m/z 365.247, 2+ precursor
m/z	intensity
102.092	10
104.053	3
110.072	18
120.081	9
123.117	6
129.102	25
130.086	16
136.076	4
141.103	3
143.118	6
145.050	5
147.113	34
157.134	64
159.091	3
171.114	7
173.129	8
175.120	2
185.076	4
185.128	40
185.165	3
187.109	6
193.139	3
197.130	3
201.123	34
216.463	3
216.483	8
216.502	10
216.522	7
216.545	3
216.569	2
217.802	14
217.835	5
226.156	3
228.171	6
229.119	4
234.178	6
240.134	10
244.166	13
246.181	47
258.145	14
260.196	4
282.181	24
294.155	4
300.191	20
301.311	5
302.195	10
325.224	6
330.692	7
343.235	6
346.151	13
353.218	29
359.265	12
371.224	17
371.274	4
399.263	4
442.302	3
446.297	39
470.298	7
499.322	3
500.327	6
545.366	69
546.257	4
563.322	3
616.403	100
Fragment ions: y1 (147.113); y2 (246.181); y3 (359.265); y4 (446.297); y5 (545.366); y6 (616.403); b2 (185.128); y1-H2O (129.102); y1-NH3 (130.086); y2-H2O (228.171); y6-NH3²⁺ (300.191); b4-H2O (353.218); a2 (157.134); AV-CO internal (143.118); AV internal (171.114); SI-CO internal (173.129); VS internal (187.109); SI internal (201.123); AVS-H2O internal (240.134); AVS internal (258.145); VSIV internal (399.263)
Top candidate: IAVSIVK (prob. 0.45); else LAVSLVK (prob. 0.25); else IAVSLVK (prob. 0.25)

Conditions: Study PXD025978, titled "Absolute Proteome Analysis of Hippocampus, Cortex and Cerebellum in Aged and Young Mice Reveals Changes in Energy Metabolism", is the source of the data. The sample comes from Mus musculus. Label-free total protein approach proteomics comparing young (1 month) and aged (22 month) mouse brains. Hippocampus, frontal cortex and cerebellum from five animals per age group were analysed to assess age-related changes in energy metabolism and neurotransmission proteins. Experimental condition: strain: C57BL/10J; extract: SDS lysate, MED FASP LysC and trypsin digest. The peptides result from digestion with trypsin. Fragmentation was carried out by HCD, with Q Exactive HF as the instrument.